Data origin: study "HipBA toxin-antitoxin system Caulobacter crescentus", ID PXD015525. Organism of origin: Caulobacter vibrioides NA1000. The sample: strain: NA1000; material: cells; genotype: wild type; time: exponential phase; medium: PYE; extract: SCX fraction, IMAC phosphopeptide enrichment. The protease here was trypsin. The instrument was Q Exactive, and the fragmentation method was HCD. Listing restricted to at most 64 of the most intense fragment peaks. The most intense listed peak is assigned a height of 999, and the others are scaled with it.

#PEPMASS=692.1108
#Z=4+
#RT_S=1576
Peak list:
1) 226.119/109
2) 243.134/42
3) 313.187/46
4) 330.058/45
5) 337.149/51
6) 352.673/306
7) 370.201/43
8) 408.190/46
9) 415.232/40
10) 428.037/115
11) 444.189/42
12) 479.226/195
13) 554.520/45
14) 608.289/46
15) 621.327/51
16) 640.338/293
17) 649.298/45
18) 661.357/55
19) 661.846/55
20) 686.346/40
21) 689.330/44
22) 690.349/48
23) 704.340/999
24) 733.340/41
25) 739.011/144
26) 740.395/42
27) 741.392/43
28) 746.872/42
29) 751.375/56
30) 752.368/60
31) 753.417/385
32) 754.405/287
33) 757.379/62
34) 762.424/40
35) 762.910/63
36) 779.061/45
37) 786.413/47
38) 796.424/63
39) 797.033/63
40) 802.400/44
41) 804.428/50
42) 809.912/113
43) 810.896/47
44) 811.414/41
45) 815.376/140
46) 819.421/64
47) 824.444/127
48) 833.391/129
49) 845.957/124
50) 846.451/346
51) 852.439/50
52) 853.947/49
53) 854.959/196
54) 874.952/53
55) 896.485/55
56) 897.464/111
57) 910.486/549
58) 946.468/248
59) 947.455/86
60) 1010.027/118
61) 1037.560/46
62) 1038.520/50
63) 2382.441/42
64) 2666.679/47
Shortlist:
#1 LAQGVFAHVRPTLDWQIEPQAM[Oxidation]NK	probable
Modified residues: oxidation on M22
Mass error: +0.8 ppm
Explained intensity: 57%
Source protein: Histidine phosphotransferase ChpT (chpT, A0A0H3CDR5)
Protein positions: 100-123
Order taken from the database: L1-Q3, V5-H8, V9-D14, P19-Q20, M22-K24
Explained peaks: 226.119 = internal-PQ; 243.134 = internal-IE; 313.187 = b_3; 352.673 = y_6(2+); 370.201 = b_4; 408.190 = y_3; 415.232 = y_4-CH4SO; 444.189 = internal-PQAM[Oxidation]; 479.226 = y_4; 640.338 = y_6-CH4SO; 704.340 = y_6; 753.417 = b_14(2+); 815.376 = y_7-H2O; 824.444 = b_8; 833.391 = y_7; 846.451 = b_15(2+); 910.486 = b_16(2+); 946.468 = y_8